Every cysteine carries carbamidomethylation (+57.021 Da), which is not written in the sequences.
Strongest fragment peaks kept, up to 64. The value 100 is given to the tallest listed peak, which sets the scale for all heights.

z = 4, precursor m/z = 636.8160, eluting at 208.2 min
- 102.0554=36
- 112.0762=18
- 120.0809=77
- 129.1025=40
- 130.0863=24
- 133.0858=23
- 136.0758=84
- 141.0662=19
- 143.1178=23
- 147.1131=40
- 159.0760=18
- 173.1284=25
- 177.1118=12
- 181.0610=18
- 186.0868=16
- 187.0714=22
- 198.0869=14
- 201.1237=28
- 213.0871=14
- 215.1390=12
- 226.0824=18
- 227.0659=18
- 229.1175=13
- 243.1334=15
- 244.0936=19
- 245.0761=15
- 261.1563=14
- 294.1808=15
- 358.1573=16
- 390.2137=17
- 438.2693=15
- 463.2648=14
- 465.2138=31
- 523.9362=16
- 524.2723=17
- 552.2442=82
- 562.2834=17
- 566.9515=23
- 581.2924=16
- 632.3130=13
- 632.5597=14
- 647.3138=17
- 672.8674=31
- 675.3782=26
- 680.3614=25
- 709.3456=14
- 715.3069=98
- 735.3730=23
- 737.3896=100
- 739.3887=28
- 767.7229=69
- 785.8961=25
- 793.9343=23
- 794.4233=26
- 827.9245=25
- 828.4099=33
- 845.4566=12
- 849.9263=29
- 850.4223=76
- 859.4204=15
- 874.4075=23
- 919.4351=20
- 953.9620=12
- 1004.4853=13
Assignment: QDPPVTHDLRVSLEEIYSGCTK, probability 90%
Mods: only the fixed ones
Bond coverage: 9 of 21
Protein match: DnaJ homolog subfamily B member 1 (DNAJB1, P25685)
Organism: Homo sapiens
Order not shown by the fragments: Q1-D2, P4-V5, H7-D8, L9-I16, G19-T21
Fragment matches:
| m/z | ion |
|---|---|
| 102.0554 | E immonium |
| 129.1025 | y1-H2O |
| 130.0863 | y1-NH3 |
| 136.0758 | Y immonium |
| 147.1131 | y1 |
| 173.1284 | int. VT-CO |
| 201.1237 | int. VT |
| 213.0871 | int. DP |
| 215.1390 | int. LE-CO |
| 226.0824 | b2-H2O |
| 227.0659 | b2-NH3 |
| 229.1175 | int. DL |
| 243.1334 | int. LE |
| 244.0936 | b2 |
| 294.1808 | int. PPV |
| 358.1573 | y6++ |
| 465.2138 | y4 |
| 552.2442 | y5 |
| 632.3130 | p-H2O++++ |
| 632.5597 | p-NH3++++ |
| 647.3138 | int. PPVTHD |
| 715.3069 | y6 |
| 735.3730 | y19+++ |
| 767.7229 | y20+++ |
| 785.8961 | b14-NH3++ |
| 827.9245 | y14++ |
| 849.9263 | b15-H2O++ |
| 850.4223 | b15-NH3++ |
| 953.9620 | y16++ |
| 1004.4853 | y17++ |

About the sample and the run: The sample was sourced from Homo sapiens. Sample conditions: material: colorectal tissue, microdissected cells (FFPE); clinical group: cancer. Proteins were subjected to digestion with trypsin. Fragmentation was done with HCD.